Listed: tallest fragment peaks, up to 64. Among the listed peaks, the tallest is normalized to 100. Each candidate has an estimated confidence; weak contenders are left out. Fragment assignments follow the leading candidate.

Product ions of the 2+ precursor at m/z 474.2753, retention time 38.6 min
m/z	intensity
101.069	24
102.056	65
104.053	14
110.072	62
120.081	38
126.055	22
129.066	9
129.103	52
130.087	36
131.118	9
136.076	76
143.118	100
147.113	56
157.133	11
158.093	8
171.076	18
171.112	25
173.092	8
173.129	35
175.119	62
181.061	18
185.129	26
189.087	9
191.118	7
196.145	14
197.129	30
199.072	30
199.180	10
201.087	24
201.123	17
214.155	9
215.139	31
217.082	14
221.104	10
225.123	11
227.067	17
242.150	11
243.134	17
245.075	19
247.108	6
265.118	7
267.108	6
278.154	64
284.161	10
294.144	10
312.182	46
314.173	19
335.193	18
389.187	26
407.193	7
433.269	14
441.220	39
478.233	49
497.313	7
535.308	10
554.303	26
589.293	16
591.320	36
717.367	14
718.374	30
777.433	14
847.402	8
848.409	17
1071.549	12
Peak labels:
- y1 +K, 147.113
- y3 +TS, 335.193
- y5 +SL, 535.308
- y7 +EL, 777.433
- b2 +GI, 171.112
- y1-18, 129.103
- y1-17, 130.087
- a2, 143.118
- E immonium, 102.056
Call: GIELSLTSK
Confidence in the match: probable, 95%
Formula: C41H74N10O15 | Error: +2.7 ppm | Bonds covered: 4 of 8 | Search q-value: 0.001 | Source protein: Citrate lyase acyl carrier protein (TPE_1045, S6A3G5) | Location: 27-35 | Precursor neutral mass: 946.536 Da

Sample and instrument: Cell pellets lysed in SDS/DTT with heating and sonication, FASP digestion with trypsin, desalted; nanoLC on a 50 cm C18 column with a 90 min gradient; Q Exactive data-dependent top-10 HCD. Sample details: organism: Treponema pedis; material: cell pellet. Digested with trypsin. The spectra were recorded on Q Exactive.